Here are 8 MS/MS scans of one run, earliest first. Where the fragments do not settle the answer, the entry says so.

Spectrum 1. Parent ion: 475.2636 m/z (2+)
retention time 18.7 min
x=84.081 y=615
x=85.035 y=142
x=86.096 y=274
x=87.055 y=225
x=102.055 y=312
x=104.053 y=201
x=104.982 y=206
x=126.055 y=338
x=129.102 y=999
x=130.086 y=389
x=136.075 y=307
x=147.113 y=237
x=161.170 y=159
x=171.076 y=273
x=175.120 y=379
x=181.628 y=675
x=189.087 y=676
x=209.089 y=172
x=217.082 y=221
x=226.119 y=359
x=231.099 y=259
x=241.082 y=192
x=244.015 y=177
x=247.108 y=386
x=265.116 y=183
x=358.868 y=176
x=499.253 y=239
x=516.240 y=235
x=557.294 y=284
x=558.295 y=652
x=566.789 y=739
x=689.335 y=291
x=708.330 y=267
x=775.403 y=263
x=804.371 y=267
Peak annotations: nothing assigned
Putative peptide: unassigned
Observed mass: 948.513 Da

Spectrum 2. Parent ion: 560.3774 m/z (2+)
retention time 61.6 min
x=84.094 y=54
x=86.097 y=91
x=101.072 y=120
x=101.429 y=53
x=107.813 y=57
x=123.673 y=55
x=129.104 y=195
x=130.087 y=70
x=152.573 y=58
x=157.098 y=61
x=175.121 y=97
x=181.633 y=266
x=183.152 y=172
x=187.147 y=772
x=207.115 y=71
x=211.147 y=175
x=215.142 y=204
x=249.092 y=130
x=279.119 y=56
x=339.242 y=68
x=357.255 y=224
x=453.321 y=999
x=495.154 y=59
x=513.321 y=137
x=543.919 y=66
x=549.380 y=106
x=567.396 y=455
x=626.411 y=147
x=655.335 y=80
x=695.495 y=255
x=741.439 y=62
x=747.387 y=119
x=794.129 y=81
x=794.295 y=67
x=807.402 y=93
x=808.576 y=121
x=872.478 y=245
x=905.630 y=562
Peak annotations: nothing assigned
Putative peptide: not identified
Observed mass: 1118.740 Da

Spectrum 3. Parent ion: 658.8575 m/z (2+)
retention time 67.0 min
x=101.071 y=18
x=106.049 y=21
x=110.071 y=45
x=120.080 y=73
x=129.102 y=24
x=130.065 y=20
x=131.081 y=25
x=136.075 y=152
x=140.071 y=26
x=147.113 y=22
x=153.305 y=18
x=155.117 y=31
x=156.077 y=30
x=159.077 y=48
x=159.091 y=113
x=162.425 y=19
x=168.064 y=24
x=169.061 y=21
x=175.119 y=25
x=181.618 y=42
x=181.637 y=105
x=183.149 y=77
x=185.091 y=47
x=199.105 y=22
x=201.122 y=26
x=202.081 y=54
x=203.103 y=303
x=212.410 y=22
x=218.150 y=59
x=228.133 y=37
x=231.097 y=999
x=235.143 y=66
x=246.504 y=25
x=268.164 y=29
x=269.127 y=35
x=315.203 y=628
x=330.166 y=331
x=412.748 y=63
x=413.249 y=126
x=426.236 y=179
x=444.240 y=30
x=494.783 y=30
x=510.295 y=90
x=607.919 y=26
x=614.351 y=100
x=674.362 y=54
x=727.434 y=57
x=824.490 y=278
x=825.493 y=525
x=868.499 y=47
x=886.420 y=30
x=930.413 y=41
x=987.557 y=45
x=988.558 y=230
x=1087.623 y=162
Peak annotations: nothing assigned
Putative peptide: none found
Observed mass: 1315.700 Da

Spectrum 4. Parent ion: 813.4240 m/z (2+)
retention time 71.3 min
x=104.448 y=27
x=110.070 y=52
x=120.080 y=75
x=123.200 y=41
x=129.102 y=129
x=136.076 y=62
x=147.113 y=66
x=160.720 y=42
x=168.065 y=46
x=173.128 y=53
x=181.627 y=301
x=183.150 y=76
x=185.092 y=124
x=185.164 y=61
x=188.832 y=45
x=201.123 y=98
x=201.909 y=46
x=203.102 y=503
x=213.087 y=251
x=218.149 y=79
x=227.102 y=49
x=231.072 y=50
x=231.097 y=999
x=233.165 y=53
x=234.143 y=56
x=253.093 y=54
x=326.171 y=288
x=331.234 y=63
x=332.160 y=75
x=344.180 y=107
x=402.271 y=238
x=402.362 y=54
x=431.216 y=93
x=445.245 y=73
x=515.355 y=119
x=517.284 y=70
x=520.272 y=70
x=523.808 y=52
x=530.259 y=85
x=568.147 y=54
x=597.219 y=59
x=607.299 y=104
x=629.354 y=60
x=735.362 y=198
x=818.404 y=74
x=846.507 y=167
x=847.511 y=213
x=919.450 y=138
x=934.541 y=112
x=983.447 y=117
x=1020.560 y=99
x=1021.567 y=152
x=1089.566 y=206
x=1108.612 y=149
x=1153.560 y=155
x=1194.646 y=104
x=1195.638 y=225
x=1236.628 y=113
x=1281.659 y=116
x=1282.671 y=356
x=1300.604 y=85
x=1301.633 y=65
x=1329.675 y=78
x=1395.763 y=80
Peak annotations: nothing assigned
Putative peptide: unidentified
Observed mass: 1624.833 Da

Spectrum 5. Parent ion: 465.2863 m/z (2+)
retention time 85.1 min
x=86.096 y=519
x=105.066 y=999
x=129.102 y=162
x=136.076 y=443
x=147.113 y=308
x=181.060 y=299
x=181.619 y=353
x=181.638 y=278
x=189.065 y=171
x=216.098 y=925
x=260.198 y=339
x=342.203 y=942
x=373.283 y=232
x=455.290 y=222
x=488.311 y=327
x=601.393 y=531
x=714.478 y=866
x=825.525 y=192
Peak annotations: 147.113 is y1, 260.198 is y2, 373.283 is y3, 488.311 is y4, 601.393 is y5, 714.478 is y6, 216.098 is b2, 129.102 is y1-H2O, 342.203 is internal LLD, 455.290 is internal LLDI, 86.096 is imm(L/I)
Putative peptide: SQLLDILK
Assignment confidence: 98%
Modifications: none; Chemical formula: C42H76N10O13; Observed mass: 928.558 Da

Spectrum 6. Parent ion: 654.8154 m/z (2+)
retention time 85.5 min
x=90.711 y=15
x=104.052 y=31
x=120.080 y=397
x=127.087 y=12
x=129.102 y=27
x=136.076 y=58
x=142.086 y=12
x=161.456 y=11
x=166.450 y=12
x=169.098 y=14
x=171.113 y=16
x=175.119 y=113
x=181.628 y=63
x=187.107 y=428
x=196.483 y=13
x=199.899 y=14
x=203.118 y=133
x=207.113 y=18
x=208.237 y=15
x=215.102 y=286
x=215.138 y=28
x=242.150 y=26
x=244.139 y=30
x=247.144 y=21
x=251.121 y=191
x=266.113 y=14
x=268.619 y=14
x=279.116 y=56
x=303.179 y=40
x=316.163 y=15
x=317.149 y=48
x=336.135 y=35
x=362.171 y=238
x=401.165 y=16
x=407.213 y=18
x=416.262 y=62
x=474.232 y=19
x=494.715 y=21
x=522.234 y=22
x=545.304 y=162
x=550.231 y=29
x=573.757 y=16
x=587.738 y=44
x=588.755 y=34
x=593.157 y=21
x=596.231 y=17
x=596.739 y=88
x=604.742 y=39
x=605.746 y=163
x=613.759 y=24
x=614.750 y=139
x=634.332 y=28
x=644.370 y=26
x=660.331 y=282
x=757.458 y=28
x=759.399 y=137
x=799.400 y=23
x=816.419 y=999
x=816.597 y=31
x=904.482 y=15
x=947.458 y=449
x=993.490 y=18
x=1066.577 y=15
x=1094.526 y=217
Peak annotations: nothing assigned
Putative peptide: no peptide assigned
Observed mass: 1307.616 Da

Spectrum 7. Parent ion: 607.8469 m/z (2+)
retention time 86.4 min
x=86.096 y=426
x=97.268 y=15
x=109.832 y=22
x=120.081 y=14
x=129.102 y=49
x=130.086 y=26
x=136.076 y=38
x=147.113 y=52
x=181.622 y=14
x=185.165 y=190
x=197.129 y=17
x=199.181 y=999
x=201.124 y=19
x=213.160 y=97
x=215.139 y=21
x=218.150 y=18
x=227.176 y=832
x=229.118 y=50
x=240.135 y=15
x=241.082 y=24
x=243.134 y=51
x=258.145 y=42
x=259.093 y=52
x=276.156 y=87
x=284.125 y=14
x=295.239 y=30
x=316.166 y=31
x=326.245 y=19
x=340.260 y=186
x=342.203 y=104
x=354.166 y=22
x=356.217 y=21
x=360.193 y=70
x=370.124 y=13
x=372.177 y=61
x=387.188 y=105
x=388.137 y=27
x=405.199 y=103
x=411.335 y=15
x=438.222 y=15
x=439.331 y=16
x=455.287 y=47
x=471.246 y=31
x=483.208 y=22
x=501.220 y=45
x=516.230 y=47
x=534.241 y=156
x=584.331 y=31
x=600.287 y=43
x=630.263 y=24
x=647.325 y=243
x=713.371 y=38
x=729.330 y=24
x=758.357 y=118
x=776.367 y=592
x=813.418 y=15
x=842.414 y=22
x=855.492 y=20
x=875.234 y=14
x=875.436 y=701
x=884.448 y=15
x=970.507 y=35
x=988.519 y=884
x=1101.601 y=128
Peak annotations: 147.113 is y1, 276.156 is y2, 988.519 is y8, 1101.601 is y9, 227.176 is b2, 356.217 is b3, 600.287 is b5, 713.371 is b6, 129.102 is y1-H2O, 130.086 is y1-NH3, 258.145 is y2-H2O, 970.507 is y8-H2O, 199.181 is a2, 201.124 is internal DL-CO, 215.139 is internal LE-CO, 229.118 is internal DL, 241.082 is internal EE-H2O, 243.134 is internal LE, 259.093 is internal EE, 340.260 is internal LIL, 342.203 is internal DLI, 354.166 is internal LEE-H2O, 372.177 is internal LEE, 455.287 is internal DLIL, 471.246 is internal EDLI, 86.096 is imm(L/I)
Putative peptide: LLEEDLILEK
Assignment confidence: 90%
Modifications: none; Chemical formula: C55H95N11O19; Observed mass: 1213.679 Da

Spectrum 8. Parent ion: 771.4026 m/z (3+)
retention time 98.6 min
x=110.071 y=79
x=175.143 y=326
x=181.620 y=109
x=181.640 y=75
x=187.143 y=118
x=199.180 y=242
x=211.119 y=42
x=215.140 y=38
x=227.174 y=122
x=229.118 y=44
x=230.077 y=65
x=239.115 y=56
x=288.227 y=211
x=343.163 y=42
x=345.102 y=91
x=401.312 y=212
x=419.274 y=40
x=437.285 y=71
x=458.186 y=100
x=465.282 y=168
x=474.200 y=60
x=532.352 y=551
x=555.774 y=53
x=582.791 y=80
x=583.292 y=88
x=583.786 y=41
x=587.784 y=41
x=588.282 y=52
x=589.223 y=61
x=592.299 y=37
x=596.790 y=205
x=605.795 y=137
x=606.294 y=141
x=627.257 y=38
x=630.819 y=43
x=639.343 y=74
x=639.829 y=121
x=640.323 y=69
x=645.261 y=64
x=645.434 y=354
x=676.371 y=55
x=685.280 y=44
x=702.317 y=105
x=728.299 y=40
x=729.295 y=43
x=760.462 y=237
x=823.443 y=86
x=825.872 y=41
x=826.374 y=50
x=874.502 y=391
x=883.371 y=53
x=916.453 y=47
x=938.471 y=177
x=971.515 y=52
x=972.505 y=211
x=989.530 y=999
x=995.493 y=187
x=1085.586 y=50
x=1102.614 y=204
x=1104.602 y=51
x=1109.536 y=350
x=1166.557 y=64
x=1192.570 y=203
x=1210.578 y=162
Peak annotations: nothing assigned
Putative peptide: no peptide assigned
Observed mass: 2311.186 Da

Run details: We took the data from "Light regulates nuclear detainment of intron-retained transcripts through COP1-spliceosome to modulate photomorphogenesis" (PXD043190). The sample is from Arabidopsis thaliana. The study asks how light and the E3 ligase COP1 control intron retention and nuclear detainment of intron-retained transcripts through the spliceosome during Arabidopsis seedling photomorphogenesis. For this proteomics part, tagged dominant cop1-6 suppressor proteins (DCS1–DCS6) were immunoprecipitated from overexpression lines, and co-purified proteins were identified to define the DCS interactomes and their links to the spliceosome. Sample details: genotype: DCS3 overexpression (HA tag); treatment: immunoprecipitation bait DCS3 (HA tag). Proteins were digested with trypsin. MS instrument: Orbitrap Fusion | fragmentation: HCD.